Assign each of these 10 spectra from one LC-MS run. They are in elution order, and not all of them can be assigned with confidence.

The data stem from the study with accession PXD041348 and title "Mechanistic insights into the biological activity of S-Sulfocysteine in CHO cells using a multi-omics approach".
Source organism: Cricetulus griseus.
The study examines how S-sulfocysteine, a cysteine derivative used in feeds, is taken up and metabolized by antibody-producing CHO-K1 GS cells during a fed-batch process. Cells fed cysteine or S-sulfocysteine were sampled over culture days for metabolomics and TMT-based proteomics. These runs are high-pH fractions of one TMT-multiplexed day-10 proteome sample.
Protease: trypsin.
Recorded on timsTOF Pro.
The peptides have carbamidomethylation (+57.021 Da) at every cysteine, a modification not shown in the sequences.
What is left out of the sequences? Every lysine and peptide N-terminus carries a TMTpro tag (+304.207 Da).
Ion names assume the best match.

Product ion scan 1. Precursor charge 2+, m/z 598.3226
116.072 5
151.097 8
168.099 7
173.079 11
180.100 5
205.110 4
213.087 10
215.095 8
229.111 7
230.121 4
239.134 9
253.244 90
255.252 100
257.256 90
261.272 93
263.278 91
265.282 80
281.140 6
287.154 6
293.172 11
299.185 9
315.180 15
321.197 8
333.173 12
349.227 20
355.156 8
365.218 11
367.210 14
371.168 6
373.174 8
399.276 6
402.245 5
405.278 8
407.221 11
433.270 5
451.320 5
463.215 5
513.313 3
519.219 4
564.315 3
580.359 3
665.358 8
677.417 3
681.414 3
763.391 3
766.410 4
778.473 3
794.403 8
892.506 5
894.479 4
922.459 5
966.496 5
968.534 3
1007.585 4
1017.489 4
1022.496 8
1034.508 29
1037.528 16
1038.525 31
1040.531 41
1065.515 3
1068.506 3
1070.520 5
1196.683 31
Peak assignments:
402.245: y3 +QVR
433.270: b1 +Q
564.315: b2 +M
665.358: b3 +T
794.403: b4 +E
922.459: b5 +Q
405.278: a1
766.410: a4
Likeliest peptide: QMTEQVR
ID confidence: probable, 90%
Mods: only the fixed ones
Formula: C43[13C]7H87N13[15N]2O16S

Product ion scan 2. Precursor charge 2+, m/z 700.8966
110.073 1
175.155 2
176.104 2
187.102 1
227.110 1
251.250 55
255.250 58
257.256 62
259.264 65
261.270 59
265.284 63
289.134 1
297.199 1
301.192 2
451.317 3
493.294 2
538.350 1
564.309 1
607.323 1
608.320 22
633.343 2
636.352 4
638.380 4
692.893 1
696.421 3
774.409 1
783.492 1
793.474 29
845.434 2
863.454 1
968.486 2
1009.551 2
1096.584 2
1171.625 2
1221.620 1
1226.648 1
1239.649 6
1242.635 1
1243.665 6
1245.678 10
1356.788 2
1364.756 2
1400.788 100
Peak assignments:
451.317: y1 +K
538.350: y2 +S
696.421: y4 +GT
793.474: y5 +P
1009.551: y7 +TD
493.294: b2 +ST
608.320: b3 +D
863.454: b6 +PGT
845.434: b6-H2O
1400.788: prec
Likeliest peptide: STDPGTSK
ID confidence: probable, 90%
Mods: only the fixed ones
Formula: C47[13C]14H103N11[15N]4O21

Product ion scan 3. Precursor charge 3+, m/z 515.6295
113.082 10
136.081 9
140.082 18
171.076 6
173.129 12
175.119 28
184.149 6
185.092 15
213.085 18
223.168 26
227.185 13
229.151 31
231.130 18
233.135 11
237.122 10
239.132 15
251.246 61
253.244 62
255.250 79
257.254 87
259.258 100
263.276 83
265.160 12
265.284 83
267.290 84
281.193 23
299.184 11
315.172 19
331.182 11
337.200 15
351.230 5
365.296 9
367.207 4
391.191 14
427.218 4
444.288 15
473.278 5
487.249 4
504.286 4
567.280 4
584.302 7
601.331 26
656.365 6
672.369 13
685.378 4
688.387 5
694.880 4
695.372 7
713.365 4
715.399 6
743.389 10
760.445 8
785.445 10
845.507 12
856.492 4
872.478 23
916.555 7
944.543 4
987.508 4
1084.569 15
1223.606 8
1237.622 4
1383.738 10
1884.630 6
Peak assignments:
175.119: y1 +R
391.191: y3 +TD
504.286: y4 +L
601.331: y5 +P
672.369: y6 +A
785.445: y7 +L
872.478: y8 +S
987.508: y9 +D
1084.569: y10 +P
337.200: b3++ +RPD
944.543: b6 +SLA
487.249: y4-NH3
584.302: y5-NH3
656.365: b3-NH3
743.389: b4-NH3
856.492: b5-NH3
916.555: a6
Likeliest peptide: RPDSLAPLTDR
ID confidence: probable, 90%
Mods: only the fixed ones
Formula: C60[13C]7H114N18[15N]2O21

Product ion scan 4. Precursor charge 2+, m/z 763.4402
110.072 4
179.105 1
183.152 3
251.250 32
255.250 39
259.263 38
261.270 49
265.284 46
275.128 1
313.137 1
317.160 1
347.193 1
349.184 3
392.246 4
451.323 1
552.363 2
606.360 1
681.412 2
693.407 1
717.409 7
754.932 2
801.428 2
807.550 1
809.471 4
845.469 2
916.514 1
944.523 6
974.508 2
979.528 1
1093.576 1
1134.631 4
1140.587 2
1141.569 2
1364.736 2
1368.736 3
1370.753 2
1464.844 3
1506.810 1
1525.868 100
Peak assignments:
451.323: y1 +K
552.363: y2 +T
681.412: y3 +E
809.471: y4 +Q
1134.631: y7 +PLD
392.246: b1 +S
717.409: b4 +PLD
845.469: b5 +Q
974.508: b6 +E
754.932: prec-NH3++
1525.868: prec
Likeliest peptide: SPLDQETK
ID confidence: probable, 90%
Mods: only the fixed ones
Formula: C54[13C]14H114N12[15N]4O22

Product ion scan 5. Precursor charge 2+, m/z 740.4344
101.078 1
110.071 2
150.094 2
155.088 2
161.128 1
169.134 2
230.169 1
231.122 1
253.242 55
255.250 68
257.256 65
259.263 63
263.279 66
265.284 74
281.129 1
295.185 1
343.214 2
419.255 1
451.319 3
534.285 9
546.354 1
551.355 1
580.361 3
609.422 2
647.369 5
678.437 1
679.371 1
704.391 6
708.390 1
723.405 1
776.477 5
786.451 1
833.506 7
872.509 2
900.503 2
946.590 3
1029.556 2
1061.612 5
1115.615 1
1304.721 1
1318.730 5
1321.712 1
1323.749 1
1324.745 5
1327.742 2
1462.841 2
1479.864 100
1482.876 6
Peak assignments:
451.319: y1 +K
580.361: y2 +E
776.477: y4 +PV
833.506: y5 +G
946.590: y6 +L
1061.612: y7 +D
419.255: b1 +N
534.285: b2 +D
647.369: b3 +L
704.391: b4 +G
900.503: b6 +PV
1029.556: b7 +E
1479.864: prec
Likeliest peptide: NDLGPVEK
ID confidence: probable, 90%
Mods: only the fixed ones
Formula: C53[13C]14H112N12[15N]4O20

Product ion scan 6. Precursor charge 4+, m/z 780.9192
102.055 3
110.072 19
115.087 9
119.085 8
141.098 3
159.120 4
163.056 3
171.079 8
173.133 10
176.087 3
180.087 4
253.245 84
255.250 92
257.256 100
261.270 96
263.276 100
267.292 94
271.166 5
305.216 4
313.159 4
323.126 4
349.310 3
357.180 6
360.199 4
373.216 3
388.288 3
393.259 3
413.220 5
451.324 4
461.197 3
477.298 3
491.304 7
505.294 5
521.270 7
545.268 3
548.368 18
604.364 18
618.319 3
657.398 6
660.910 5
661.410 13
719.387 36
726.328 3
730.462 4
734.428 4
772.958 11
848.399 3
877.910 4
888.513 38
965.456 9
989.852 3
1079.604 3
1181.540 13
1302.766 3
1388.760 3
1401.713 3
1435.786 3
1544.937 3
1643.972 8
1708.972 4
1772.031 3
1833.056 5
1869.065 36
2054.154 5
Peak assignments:
451.324: y1 +K
548.368: y2 +P
734.428: y4 +GE
888.513: y6 +PG
660.910: y7++ +K
772.958: y9++ +SH
1643.972: y10 +V
1772.031: y11 +Q
1869.065: y12 +P
505.294: b2 +AE
604.364: b3 +V
719.387: b4 +D
965.456: b6 +MD
1181.540: b8 +TD
477.298: a2
657.398: internal SHK
102.055: Imm-E
110.072: Imm-H
305.216: tag ion
Likeliest peptide: AEVDMDTDAPQVSHKPGGEPK
ID confidence: secure, 99%
Mods: only the fixed ones
Formula: C116[13C]21H221N29[15N]6O44S

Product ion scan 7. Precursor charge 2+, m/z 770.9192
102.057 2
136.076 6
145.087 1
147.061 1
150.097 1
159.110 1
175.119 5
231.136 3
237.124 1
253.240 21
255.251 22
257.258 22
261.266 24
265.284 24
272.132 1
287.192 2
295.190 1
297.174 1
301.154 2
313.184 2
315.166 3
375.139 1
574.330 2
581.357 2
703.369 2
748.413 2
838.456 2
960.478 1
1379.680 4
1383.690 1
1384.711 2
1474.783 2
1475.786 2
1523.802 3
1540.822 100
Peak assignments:
175.119: y1 +R
574.330: y5
703.369: y6 +E
960.478: y8 +QE
581.357: b2 +YL
838.456: b4 +QE
272.132: y2-NH3
1540.822: prec
136.076: Imm-Y
Likeliest peptide: YLQEEVSVNR
ID confidence: probable, 90%
Mods: only the fixed ones
Formula: C61[13C]7H110N16[15N]2O22

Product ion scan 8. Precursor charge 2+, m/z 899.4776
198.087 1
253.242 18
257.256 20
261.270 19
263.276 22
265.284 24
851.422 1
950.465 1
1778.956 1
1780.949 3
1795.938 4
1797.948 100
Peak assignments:
851.422: b5
950.465: b6 +V
1797.948: prec
Likeliest peptide: QSSEDVYFSK
ID confidence: uncertain, 60%

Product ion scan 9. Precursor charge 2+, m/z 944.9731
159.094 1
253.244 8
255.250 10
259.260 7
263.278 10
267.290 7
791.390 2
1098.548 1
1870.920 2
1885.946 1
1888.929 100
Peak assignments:
1098.548: y9
791.390: b5
1888.929: prec
159.094: Imm-W
Likeliest peptide: GNAEDSLVYTWSSR
ID confidence: uncertain, 60%

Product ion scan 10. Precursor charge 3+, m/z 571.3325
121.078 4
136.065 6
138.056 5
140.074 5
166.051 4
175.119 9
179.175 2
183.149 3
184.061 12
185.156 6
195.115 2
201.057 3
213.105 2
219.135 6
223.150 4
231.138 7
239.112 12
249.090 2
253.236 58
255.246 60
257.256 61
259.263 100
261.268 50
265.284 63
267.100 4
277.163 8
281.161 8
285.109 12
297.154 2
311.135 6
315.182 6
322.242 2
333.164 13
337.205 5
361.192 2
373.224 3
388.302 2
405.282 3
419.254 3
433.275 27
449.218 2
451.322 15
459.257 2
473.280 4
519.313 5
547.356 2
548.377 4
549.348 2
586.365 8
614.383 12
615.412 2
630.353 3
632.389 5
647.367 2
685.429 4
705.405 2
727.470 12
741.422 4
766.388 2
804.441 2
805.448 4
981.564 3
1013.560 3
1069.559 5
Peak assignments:
175.119: y1 +R
473.280: y4 +GLQ
586.365: y5 +L
685.429: y6 +V
1069.559: y10
433.275: b1 +Q
405.282: a1
615.412: a3
Likeliest peptide: QPIGPDDVLGLQR
ID confidence: probable, 90%
Mods: only the fixed ones
Formula: C69[13C]7H127N19[15N]2O23